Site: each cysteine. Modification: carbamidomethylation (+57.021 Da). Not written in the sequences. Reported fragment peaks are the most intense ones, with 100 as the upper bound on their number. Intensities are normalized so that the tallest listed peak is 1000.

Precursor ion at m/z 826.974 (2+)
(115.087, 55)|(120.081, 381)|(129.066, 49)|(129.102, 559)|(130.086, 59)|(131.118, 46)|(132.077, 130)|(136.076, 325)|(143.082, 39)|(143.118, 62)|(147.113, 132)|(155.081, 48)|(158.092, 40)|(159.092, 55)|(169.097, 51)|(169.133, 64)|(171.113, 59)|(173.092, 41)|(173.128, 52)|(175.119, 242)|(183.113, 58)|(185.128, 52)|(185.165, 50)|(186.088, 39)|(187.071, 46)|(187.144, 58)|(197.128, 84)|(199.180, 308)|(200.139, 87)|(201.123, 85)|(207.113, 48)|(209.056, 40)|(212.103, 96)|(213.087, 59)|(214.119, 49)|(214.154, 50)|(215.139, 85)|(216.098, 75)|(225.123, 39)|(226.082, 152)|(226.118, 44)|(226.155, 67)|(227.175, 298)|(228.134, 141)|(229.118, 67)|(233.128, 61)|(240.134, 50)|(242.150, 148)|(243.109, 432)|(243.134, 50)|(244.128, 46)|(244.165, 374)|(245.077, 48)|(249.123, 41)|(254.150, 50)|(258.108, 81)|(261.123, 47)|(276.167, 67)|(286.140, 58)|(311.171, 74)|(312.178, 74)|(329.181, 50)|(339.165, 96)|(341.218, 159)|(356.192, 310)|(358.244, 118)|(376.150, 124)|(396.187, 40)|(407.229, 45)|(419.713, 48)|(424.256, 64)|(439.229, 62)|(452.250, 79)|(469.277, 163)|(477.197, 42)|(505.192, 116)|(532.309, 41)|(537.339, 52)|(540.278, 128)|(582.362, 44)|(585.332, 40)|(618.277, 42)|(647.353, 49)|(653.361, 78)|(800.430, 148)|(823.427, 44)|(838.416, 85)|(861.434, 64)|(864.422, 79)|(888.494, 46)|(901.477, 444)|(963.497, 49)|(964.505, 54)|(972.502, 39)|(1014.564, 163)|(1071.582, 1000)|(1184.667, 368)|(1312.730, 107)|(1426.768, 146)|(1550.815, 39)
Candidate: ILNQLGITFLTYTR (confidence 99%)
Mods: none | Theoretical neutral mass: 1651.9297 Da | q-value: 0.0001 | Protein match: Chorismate synthase (aroC, C7GAE4) | Taxon: Roseburia intestinalis | Precursor neutral mass: 1651.933 Da
Matched peaks: immonium F (120.081); immonium Y (136.076); int(LG-CO) (143.118); y1-NH3 (158.092); int(LG) (171.113); y1 (175.119); int(IT-CO) (187.144); int(IT-H2O) (197.128); a2 (199.180); int(LN-CO) (200.139); int(QL-CO) (214.154); int(IT) (215.139); b2 (227.175); int(LN) (228.134); int(QL) (242.150); int(NQ) (243.109); int(TF) (249.123); y2 (276.167); b3 (341.218); int(LNQ) (356.192); y3 (439.229); b4-NH3 (452.250); b4 (469.277); y4 (540.278); b5 (582.362); y5 (653.361); y6 (800.430); y7 (901.477); y8 (1014.564); y9 (1071.582); y10 (1184.667); y11 (1312.730); y12 (1426.768)

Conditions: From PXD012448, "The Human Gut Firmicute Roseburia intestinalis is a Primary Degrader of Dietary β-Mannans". The biological material was derived from Roseburia intestinalis L1-82. Recorded for this sample: strain: L1-82; genome: PRJNA30005; medium: YCFA with 0.5% glucose; time: mid-exponential phase. Digestion was done with trypsin. Acquired on Q Exactive with HCD.